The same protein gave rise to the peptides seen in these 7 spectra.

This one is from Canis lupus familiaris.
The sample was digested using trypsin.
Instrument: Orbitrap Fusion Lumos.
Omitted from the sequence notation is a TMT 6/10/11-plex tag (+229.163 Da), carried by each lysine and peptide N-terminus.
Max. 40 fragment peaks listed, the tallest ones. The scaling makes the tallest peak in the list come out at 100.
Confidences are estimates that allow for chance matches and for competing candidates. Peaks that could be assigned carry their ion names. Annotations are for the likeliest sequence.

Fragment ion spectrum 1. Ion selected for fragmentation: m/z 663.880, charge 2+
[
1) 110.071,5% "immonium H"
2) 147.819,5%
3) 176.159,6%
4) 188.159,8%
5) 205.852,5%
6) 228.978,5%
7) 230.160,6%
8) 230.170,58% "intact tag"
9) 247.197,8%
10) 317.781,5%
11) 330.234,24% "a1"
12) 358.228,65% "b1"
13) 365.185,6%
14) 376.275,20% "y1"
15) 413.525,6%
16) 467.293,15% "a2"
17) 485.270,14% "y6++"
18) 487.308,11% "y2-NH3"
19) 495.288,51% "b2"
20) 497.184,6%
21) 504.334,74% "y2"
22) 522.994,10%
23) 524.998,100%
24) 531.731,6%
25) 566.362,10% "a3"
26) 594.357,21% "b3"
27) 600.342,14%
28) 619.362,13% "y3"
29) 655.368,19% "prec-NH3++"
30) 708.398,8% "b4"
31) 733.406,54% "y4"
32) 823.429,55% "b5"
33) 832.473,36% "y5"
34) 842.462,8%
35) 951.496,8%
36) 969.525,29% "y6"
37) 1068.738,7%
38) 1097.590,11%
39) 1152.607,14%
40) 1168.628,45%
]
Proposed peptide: QHVNDQK
How sure: 99%

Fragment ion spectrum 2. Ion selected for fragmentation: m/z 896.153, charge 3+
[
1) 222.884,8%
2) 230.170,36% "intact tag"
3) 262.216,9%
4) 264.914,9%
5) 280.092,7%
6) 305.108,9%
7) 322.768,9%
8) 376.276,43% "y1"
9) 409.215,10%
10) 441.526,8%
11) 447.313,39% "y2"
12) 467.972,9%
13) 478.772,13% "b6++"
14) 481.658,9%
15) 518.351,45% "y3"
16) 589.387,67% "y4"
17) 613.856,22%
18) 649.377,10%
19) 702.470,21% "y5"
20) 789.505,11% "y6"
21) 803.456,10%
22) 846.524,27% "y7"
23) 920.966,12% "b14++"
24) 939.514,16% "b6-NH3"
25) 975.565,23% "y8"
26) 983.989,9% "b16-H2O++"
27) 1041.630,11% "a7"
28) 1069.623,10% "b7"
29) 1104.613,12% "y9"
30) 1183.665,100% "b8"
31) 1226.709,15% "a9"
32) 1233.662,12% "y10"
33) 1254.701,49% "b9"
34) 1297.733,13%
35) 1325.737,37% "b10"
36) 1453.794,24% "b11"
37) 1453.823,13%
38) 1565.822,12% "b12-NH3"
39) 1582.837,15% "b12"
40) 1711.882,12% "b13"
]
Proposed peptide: QRLEEALNAAQEEEGSLAAAK
How sure: 99%

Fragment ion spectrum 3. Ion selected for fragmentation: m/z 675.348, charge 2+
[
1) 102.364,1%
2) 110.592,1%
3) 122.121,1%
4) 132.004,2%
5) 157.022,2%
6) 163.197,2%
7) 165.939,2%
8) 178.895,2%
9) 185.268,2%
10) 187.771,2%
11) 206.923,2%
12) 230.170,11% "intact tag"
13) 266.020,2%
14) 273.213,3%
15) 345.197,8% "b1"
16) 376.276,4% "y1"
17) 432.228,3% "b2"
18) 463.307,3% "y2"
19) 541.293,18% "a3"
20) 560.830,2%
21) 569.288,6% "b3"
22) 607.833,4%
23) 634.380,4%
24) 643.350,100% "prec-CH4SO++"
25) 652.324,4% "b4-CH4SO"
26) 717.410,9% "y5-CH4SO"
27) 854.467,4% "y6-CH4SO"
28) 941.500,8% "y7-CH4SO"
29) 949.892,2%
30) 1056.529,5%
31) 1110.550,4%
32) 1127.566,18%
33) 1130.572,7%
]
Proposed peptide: DSHM[+15.9949]GNSK
How sure: 99%

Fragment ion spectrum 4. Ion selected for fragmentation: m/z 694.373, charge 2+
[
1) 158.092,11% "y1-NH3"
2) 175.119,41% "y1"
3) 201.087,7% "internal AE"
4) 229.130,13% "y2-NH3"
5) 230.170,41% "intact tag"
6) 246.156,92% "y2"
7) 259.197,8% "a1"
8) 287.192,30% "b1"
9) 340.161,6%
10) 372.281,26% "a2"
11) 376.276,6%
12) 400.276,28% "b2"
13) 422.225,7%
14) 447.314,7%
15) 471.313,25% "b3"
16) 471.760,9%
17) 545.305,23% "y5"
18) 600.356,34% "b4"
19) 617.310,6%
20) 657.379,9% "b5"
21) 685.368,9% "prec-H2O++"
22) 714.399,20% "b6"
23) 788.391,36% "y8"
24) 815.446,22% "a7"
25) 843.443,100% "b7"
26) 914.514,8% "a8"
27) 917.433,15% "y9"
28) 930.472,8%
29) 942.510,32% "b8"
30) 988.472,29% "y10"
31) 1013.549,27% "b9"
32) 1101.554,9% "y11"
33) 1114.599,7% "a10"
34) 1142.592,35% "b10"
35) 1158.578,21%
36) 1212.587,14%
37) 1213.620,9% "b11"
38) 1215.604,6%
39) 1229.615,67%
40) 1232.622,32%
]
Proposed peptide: GLAEGGEVAEAR
How sure: 99%

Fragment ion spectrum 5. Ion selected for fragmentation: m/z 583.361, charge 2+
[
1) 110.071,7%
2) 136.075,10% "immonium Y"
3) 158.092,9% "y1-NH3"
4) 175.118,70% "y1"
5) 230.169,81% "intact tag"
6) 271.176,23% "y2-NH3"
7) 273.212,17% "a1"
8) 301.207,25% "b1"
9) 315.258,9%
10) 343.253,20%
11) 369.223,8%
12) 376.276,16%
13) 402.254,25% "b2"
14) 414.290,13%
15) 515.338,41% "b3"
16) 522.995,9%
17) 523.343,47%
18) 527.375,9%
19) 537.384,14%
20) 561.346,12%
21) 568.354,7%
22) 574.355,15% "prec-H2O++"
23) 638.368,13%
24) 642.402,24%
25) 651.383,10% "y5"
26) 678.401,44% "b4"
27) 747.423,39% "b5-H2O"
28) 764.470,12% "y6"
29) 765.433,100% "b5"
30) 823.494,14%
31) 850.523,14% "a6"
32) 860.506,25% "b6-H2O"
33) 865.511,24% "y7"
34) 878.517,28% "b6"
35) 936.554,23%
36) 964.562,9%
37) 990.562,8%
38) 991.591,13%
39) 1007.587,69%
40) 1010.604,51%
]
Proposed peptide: ATIYSILR
How sure: 99%

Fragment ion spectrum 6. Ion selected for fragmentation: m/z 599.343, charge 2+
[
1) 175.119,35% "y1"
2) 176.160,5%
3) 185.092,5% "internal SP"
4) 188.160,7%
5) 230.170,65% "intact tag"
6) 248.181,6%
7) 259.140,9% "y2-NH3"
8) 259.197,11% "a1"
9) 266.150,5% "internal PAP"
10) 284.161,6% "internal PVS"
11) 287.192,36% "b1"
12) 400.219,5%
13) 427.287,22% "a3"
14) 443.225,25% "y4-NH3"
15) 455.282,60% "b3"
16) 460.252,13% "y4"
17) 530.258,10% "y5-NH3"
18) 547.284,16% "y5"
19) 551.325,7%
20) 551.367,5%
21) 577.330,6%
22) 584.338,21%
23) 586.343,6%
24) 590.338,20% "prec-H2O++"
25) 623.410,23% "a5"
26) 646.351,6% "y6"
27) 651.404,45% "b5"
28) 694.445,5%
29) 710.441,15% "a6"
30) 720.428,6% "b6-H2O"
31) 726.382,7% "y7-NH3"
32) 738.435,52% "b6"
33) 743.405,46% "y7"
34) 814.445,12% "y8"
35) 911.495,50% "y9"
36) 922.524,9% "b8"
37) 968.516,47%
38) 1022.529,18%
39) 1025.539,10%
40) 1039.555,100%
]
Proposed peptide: GPAPVSPSTR
How sure: 99%

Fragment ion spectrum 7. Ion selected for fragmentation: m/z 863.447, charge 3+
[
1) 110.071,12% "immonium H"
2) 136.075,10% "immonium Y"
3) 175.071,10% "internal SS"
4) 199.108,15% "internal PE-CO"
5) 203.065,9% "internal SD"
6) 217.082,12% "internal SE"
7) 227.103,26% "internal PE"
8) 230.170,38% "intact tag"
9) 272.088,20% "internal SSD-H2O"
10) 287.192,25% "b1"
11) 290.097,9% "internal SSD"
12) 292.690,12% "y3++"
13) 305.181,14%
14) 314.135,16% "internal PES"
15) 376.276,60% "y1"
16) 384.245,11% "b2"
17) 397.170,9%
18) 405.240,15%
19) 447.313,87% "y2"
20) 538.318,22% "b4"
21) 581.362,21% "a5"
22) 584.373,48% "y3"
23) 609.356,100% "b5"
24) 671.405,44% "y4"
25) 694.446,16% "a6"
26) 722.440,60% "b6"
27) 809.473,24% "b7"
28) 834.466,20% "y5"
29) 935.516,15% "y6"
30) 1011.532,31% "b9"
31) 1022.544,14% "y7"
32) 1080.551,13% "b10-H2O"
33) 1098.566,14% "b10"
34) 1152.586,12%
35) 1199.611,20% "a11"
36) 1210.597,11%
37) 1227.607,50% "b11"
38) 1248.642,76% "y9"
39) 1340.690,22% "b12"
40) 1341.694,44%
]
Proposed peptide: GPPGALSSDSELPESTYSHAK
How sure: 99%

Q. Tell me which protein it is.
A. Cingulin (CGN, A7YH32).

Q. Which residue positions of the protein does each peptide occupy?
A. GPPGALSSDSELPESTYSHAK (89-109), GPAPVSPSTR (143-152), DSHMGNSK (242-249), ATIYSILR (314-321), GLAEGGEVAEAR (745-756), QRLEEALNAAQEEEGSLAAAK (769-789), QHVNDQK (1088-1094).

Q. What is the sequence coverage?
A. covered=87; length=1196 residues; coverage=7%